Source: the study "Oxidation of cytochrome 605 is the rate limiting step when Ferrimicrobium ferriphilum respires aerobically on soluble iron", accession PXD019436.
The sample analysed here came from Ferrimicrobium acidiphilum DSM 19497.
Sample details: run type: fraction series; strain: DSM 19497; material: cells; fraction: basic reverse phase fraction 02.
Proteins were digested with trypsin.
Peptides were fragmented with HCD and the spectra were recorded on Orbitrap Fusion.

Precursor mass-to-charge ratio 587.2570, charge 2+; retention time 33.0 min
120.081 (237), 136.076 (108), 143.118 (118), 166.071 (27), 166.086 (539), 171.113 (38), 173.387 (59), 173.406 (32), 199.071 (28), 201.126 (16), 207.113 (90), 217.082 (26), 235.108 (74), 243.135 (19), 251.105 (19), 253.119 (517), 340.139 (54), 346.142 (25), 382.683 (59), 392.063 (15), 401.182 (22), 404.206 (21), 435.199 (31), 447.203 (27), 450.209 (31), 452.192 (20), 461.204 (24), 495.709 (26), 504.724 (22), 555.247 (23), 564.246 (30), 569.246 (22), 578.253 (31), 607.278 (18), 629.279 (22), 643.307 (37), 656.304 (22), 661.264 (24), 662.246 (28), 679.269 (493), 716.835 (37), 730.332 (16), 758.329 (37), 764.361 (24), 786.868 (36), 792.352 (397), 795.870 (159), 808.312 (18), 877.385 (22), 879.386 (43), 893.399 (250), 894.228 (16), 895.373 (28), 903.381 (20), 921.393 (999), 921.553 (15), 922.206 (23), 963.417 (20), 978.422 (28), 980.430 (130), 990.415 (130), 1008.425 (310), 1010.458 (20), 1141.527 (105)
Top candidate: YDREDLESF, very high, 99%
Mods: none
Formula: C51H72N12O20
Share of listed intensity explained: 78%
Bonds covered: 7 of 8
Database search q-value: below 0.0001
Protein match: Ribonuclease G (rng, A0A0D8FY37)
Observed mass: 1172.499 Da
Specificity: one end was not made by the enzyme
Ions assigned: 921.393 is b7 | 166.086 is y1 | 253.119 is y2 | 679.269 is b5 | 792.352 is b6 | 1008.425 is b8 | 893.399 is a7 | 120.081 is imm. F | 990.415 is b8-H2O | 980.430 is a8 | 136.076 is imm. Y | 235.108 is y2-H2O | 340.139 is b5^2 | 578.253 is precursor-H2O^2 | 435.199 is b3 | 564.246 is b4 | 662.246 is b5-NH3 | 199.071 is int(ES-H2O) | 217.082 is int(ES) | 495.709 is b8-H2O^2 | 461.204 is b7^2 | 661.264 is b5-H2O | 764.361 is a6 | 401.182 is int(DRE) | 504.724 is b8^2 | 903.381 is b7-H2O | 1010.458 is y8 | 452.192 is b7-H2O^2 | 243.135 is int(LE) | 251.105 is a2